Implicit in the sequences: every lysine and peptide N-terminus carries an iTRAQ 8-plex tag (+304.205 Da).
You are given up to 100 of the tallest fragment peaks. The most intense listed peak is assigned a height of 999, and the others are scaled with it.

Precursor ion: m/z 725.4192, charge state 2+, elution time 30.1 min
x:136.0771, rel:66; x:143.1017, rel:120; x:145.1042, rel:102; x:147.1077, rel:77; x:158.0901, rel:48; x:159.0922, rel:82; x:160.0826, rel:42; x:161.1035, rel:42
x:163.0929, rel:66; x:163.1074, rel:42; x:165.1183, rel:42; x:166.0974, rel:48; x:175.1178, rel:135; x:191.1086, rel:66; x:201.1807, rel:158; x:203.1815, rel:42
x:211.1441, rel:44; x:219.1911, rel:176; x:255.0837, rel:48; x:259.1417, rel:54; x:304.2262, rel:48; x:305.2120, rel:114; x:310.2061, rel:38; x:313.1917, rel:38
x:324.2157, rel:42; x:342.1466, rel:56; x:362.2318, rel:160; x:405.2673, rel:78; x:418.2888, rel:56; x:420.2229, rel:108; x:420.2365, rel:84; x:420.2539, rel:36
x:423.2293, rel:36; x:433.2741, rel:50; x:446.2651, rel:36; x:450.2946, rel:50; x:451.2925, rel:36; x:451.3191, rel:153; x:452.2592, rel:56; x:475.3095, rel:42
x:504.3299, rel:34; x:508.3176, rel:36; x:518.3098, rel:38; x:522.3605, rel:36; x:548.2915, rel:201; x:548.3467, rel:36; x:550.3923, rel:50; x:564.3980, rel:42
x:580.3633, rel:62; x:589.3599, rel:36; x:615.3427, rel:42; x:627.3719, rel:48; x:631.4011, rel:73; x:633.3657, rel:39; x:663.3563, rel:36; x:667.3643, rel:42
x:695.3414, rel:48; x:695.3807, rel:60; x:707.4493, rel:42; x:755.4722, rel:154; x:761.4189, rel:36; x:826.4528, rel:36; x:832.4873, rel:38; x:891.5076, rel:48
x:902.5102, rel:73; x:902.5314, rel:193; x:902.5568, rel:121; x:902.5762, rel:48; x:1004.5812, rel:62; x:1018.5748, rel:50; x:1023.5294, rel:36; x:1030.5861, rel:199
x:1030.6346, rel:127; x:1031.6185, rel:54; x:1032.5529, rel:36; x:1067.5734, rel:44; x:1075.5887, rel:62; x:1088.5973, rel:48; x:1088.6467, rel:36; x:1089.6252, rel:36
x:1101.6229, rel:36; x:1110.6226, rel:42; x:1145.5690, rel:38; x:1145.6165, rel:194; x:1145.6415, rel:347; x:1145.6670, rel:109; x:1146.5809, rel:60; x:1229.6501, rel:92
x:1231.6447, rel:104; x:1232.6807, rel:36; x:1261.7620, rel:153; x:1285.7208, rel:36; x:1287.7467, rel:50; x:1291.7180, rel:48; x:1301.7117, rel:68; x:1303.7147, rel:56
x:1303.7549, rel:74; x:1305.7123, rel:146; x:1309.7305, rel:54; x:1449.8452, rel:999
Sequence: GADFPVLAVTR (90%)
Elemental formula: C59[13C]7H108N17[15N]O18
Theoretical neutral mass: 1448.8294 Da
Mass error: -3.8 ppm
Intensity explained: 16%
Bond coverage: 7 of 10
Organism: Thermococcus eurythermalis
Observed mass: 1448.824 Da
Annotated peaks: 548.29 (b_3) | 362.23 (b_1) | 755.47 (y_7) | 175.12 (y_1) | 902.56 (y_8) | 305.21 (tag ion) | 405.27 (a_2) | 1075.59 (b_8) | 1004.58 (b_7) | 259.14 (y_2-17) | 433.27 (b_2) | 158.09 (y_1-17) | 1088.60 (y_10) | 446.27 (y_4)

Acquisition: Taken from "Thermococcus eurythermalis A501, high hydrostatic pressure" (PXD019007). The sample derives from Thermococcus eurythermalis. Proteins were proteolysed with trypsin. Instrument = TripleTOF 5600.